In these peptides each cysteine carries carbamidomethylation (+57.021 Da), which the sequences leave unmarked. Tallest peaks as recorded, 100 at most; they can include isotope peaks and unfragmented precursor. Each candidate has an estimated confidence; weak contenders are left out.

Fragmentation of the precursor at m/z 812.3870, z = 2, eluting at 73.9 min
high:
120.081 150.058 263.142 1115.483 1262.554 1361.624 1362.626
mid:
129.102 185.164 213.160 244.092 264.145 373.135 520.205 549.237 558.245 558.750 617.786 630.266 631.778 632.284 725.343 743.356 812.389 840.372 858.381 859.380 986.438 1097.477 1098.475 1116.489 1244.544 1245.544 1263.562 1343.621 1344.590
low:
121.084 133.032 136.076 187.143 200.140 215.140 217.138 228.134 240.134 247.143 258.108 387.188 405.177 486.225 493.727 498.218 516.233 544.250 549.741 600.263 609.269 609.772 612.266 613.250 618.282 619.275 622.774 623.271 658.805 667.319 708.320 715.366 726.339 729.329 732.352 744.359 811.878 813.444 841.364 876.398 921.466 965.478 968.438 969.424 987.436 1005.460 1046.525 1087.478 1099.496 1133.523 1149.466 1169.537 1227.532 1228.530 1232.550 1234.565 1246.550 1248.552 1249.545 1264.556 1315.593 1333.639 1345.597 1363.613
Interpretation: EKEENIDQEFVLM - fairly confident, 90%
Molecular formula: C70H110N16O26S | Share of listed intensity explained: 79% | Cleavages seen: 10 of 12 | From protein: Ceruloplasmin (Cp, P13635) | Protein positions: 207-219
Peak annotations:
  150.06 y1
  263.14 y2
  387.19 b3
  516.23 b4
  630.27 b5
  743.36 b6
  858.38 b7
  986.44 b8
  493.73 b8++
  1115.48 b9
  558.25 b9++
  1262.55 b10
  631.78 b10++
  1361.62 b11
  240.13 b2-H2O
  498.22 b4-H2O
  612.27 b5-H2O
  613.25 b5-NH3
  725.34 b6-H2O
  840.37 b7-H2O
  841.36 b7-NH3
  968.44 b8-H2O
  969.42 b8-NH3
  1097.48 b9-H2O
  549.24 b9-H2O++
  1244.54 b10-H2O
  1245.54 b10-NH3
  622.77 b10-H2O++
  623.27 b10-NH3++
  1343.62 b11-H2O
  1344.59 b11-NH3
  715.37 a6
  1234.57 a10
  185.16 internal VL-CO
  200.14 internal NI-CO
  213.16 internal VL
  228.13 internal NI
  244.09 internal EN
  247.14 internal FV
  258.11 internal QE
  373.14 internal EEN
  405.18 internal QEF
  520.21 internal DQEF
  120.08 F immonium
  121.08 F immonium isotope
  264.15 y2 isotope
  549.74 b9-H2O++ isotope
  558.75 b9++ isotope
  632.28 b10++ isotope
  744.36 b6 isotope
  859.38 b7 isotope
  987.44 b8 isotope
  1098.48 b9-H2O isotope
  1116.49 b9 isotope
  1246.55 b10-NH3 isotope
  1263.56 b10 isotope
  1264.56 b10 2nd isotope
  1345.60 b11-NH3 isotope
  1362.63 b11 isotope

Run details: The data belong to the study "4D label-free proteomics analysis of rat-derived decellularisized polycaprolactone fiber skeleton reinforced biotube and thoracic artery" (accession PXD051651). Sampled organism(s): Rattus norvegicus. Conditions of this sample: material: decellularized polycaprolactone fiber reinforced biotube. Digest: trypsin. Fragmentation was carried out by HCD, with Orbitrap Fusion as the instrument.